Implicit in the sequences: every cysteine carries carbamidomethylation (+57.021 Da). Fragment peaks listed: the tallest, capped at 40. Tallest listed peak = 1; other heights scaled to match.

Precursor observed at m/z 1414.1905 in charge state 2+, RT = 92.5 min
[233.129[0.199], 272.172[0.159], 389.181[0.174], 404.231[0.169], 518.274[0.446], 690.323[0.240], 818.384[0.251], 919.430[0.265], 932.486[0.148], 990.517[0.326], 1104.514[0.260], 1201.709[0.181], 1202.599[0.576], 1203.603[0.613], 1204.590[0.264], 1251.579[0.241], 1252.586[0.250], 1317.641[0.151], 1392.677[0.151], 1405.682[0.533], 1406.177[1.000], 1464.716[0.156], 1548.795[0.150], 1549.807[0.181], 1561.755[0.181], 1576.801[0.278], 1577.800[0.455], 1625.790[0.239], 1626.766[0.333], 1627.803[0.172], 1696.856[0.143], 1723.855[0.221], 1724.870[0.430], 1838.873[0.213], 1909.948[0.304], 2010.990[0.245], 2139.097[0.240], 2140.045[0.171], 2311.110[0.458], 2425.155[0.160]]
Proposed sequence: SGPFGQLFRPDNFIFGQTGAGN[+0.9840]NWAK, 85%
PTMs: deamidation on N22; Molecular formula: C130H183N35O37; Calculated mass: 2826.3514 Da; Precursor mass error: +5.3 ppm; Intensity explained: 64%; From protein: Tubulin beta-6 chain (TUBB6, Q9BUF5); Residues: 78-103; Protein's organism: Homo sapiens
Peak annotations: 389.181 [b4], 404.231 [y3], 518.274 [y4], 690.323 [y6], 818.384 [y8], 919.430 [y9], 990.517 [b9], 1104.514 [y11], 1202.599 [b11], 1203.603 [b11 M+1], 1251.579 [y12], 1252.586 [y12 M+1], 1405.682 [precursor-17^2], 1406.177 [precursor-17^2 M+1], 1548.795 [a14], 1549.807 [a14 M+1], 1576.801 [b14], 1577.800 [b14 M+1], 1625.790 [y15], 1723.855 [b15], 1724.870 [b15 M+1]

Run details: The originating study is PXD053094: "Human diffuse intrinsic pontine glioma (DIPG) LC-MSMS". The analysed material came from Homo sapiens. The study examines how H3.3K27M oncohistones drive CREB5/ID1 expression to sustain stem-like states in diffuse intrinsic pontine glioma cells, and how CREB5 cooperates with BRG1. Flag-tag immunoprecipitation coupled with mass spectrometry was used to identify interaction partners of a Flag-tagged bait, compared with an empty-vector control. Conditions of this sample: material: anti-Flag immunoprecipitate from whole-cell lysate; extract: Flag affinity pull-down, SDS-PAGE gel bands. Digested with trypsin. Spectra were recorded on Q Exactive HF using HCD fragmentation.